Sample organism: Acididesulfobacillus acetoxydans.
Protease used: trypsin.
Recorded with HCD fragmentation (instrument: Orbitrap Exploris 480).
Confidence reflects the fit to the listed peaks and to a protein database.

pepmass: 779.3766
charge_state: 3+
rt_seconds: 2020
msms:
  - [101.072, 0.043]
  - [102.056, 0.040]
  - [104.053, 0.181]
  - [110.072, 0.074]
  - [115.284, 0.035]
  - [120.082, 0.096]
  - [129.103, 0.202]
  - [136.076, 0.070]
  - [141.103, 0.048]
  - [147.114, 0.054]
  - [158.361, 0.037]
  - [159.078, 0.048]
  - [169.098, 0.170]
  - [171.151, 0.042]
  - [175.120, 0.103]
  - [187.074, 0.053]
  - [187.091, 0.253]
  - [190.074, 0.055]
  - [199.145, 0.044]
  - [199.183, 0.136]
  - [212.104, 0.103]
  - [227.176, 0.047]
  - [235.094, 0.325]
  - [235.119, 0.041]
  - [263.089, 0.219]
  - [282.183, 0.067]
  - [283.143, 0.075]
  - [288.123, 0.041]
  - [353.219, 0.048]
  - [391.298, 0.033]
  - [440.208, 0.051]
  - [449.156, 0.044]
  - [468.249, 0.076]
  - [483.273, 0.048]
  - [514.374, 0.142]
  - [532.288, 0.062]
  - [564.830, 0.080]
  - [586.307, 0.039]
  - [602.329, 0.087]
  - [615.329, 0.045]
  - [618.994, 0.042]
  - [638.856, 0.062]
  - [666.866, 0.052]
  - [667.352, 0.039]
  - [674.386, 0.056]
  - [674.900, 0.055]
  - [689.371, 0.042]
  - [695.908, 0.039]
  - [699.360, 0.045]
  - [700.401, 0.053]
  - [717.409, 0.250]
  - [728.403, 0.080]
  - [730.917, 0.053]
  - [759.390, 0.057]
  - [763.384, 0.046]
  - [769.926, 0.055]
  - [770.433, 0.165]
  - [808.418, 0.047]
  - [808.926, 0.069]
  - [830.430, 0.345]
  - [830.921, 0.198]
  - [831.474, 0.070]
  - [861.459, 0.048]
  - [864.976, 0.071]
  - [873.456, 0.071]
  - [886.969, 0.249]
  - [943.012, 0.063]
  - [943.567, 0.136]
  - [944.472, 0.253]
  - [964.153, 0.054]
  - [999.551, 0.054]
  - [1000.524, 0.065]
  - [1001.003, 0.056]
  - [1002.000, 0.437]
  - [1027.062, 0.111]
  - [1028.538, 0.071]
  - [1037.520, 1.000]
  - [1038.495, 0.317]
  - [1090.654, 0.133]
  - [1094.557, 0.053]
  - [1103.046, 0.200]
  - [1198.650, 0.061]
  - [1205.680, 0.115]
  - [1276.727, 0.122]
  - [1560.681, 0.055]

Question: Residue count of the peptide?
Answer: Number of residues: 20.

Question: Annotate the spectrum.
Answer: {"y1 +R": 175.120, "y4 +III": 514.374, "y7 +AMD": 831.474, "y10²⁺ +SRE": 602.329, "y11²⁺ +E": 666.866, "y14²⁺ +TPE": 830.430, "y15²⁺ +L": 886.969, "y16²⁺ +D": 944.472, "y17²⁺ +D": 1002.000, "y18²⁺ +A": 1037.520, "y19²⁺ +M": 1103.046, "b2 +MM": 263.089, "b4 +AD": 449.156, "a2": 235.094, "Imm-E": 102.056, "Imm-M": 104.053}

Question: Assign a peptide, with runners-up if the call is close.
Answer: MMADDLTPEESREAMDIIIR (near certain, 99%)